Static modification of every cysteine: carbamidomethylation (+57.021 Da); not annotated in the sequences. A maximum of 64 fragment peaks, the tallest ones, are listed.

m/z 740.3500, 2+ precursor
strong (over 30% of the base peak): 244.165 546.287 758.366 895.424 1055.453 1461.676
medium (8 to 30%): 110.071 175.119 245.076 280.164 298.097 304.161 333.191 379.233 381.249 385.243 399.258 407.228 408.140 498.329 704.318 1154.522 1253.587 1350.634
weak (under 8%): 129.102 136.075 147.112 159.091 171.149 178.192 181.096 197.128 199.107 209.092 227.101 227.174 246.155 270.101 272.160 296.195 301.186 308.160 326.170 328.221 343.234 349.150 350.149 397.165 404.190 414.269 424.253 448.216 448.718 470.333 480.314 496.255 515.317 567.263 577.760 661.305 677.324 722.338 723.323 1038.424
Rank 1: EPVVCHPDLEER (prob. 0.99)
Calculated mass: 1478.6824 Da; Bonds covered: 9 of 11; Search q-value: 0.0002; Order not fixed by the main ion series: P7-D8, L9-E10
Peaks accounted for: 175.12 is y1+, 304.16 is y2+, 546.29 is y4+, 758.37 is y6+, 895.42 is y7+, 448.22 is y7++, 1055.45 is y8+, 1154.52 is y9+, 577.76 is y9++, 1253.59 is y10+, 1350.63 is y11+, 227.10 is b2+, 326.17 is b3+, 1038.42 is y8-NH3+, 209.09 is b2-H2O+, 308.16 is b3-H2O+, 407.23 is b4-H2O+, 567.26 is b5-H2O+, 704.32 is b6-H2O+, 199.11 is a2+, 197.13 is internal PV, 270.10 is internal CH-CO, 296.20 is internal PVV, 298.10 is internal CH, 397.17 is internal VCH, 110.07 is imm. H, 448.72 is y7++ isotope

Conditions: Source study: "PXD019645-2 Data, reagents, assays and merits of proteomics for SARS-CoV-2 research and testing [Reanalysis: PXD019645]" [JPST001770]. The proteins underwent trypsin digestion. Instrument for these spectra: Orbitrap Fusion Lumos.